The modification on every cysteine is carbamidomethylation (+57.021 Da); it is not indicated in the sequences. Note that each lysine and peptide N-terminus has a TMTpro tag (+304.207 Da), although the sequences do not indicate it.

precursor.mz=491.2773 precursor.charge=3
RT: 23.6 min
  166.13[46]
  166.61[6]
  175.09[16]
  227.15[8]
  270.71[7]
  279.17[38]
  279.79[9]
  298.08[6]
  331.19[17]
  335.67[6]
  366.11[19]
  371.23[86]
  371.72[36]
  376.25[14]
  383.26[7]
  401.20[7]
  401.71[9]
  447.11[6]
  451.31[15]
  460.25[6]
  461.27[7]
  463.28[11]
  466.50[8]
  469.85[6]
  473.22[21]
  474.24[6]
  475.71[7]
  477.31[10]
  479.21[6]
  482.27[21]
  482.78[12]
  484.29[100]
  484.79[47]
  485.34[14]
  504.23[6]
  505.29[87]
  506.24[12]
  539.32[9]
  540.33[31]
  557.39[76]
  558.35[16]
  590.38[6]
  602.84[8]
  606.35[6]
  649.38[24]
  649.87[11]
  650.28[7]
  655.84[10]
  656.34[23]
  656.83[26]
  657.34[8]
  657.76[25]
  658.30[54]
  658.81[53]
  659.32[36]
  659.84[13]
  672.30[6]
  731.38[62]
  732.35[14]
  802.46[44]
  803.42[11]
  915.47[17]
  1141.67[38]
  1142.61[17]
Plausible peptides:
  AEPEAIPERR (firm)
Modifications: only the fixed ones; Elemental formula: C57[13C]7H107N17[15N]2O20; Calculated monoisotopic mass: 1470.8115 Da; Protein match: BLOC-2 complex member HPS3 (HPS3, Q969F9); Residues: 451-460; Taxon: Homo sapiens; Order taken from the database: P3-E4
Identified fragments:
y8^2	484.29
b2	505.29
y6^2	371.23
y4	557.39
b4	731.38
y2^2	166.13
b5	802.46
y4^2	279.17
b8	1141.67
b9^2	649.38
b8 iso1	1142.61
y2	331.19
b6	915.47
y1	175.09
y4 iso1	558.35
b4 iso1	732.35
b1	376.25
b2 iso1	506.24
b5 iso1	803.42
a2	477.31
b5^2	401.71
y4-H2O	539.32
y3	460.25
y5^2	335.67

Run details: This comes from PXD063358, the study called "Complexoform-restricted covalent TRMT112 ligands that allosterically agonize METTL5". The sample analysed here came from Homo sapiens. The sample: strain: Ramos; material: cells; extract: streptavidin enrichment of probe-labelled proteins (protein-directed ABPP); method: TMT multiplex, MS3, Orbitrap; multiplexed conditions: DMSO or competitors FWG-1A, FWG-1B, FWG-2A, FWG-2B (50 µM, 3 h) followed by alkyne probes FWG-3A, FWG-3B, FWG-4A, FWG-4B (10 µM, 1 h); fraction: 03. Peptides were generated by digestion with trypsin. Fragmentation was done with CID. MS2 resolution: low (0.5 m/z tolerance).